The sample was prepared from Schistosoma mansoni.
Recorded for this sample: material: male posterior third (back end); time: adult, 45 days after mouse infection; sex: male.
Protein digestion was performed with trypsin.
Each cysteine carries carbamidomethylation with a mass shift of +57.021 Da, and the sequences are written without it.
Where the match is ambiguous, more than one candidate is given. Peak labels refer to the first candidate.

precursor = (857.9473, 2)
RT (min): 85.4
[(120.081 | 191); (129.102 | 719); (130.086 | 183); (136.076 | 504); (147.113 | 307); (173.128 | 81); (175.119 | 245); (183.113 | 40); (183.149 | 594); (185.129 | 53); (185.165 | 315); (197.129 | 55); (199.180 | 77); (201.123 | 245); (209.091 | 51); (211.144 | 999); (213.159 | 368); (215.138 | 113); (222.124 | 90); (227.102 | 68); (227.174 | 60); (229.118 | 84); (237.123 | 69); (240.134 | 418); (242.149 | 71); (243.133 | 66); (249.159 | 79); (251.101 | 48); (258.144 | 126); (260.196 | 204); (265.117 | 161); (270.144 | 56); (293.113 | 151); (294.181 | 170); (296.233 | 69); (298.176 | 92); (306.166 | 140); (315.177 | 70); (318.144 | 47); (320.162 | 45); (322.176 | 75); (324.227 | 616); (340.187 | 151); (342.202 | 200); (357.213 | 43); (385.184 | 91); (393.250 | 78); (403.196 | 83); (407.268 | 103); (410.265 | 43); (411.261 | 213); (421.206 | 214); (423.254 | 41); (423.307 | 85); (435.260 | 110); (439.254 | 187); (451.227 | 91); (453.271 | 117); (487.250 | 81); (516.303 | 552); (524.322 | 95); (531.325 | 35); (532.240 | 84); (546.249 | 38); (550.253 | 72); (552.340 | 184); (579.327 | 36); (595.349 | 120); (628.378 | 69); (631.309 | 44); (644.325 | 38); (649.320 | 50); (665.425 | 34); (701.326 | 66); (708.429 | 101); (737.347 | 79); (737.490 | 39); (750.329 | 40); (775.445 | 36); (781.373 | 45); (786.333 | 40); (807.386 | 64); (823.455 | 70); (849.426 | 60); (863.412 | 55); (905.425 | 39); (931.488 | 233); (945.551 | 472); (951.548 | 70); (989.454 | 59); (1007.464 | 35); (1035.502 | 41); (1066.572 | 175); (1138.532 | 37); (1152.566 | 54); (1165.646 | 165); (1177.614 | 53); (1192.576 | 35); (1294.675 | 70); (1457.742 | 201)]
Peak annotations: {"147.113": "y1 +K", "260.196": "y2 +I", "423.254": "y3 +Y", "595.349": "y5 +AT", "708.429": "y6 +I", "823.455": "y7 +D", "951.548": "y8 +K", "1066.572": "y9 +D", "1165.646": "y10 +V", "1294.675": "y11 +E", "1457.742": "y12 +Y", "258.144": "b2 +EK", "421.206": "b3 +Y", "550.253": "b4 +E", "649.320": "b5 +V", "1007.464": "b8 +DKD", "129.102": "y1-H2O", "130.086": "y1-NH3", "240.134": "b2-H2O", "403.196": "b3-H2O", "532.240": "b4-H2O", "631.309": "b5-H2O", "989.454": "b8-H2O", "849.426": "precursor-NH3++", "357.213": "int KDI", "136.076": "imm(Y)"}
Best match: EKYEVDKDIATYIK (0.99)
Precursor error: -1.4 ppm
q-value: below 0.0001
Observed mass: 1713.880 Da